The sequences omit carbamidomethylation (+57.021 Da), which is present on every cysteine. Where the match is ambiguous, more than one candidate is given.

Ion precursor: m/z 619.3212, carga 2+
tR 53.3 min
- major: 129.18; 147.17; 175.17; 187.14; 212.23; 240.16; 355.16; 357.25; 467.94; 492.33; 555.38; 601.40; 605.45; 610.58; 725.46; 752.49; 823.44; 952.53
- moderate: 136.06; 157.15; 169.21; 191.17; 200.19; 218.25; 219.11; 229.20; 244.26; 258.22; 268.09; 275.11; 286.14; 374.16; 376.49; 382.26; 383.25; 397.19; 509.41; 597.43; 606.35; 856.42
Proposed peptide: EGVEAFIHHAK
Estimated confidence: very high
PTMs: none
Molecular formula: C56H84N16O16
Theoretical neutral mass: 1236.6251 Da
Precursor error: +2.2 ppm
Measured neutral mass: 1236.628 Da
Residues the ladder does not order: E1-G2
Ions assigned: [(147.17, "y1"), (218.25, "y2"), (355.16, "y3"), (492.33, "y4"), (605.45, "y5"), (752.49, "y6"), (823.44, "y7"), (952.53, "y8"), (187.14, "b2"), (286.14, "b3"), (129.18, "y1-H2O"), (200.19, "y2-H2O"), (169.21, "b2-H2O"), (268.09, "b3-H2O"), (397.19, "b4-H2O"), (258.22, "a3"), (610.58, "prec-H2O++")]

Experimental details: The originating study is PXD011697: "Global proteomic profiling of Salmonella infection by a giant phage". Sample organism: Salmonella phage SPN3US. Conditions of this sample: material: cells; medium: M9CA medium with glucose. The protease used was trypsin. Mass spectrometer: Orbitrap Fusion Lumos. Fragments were measured at unit resolution, so match them within 0.5 m/z.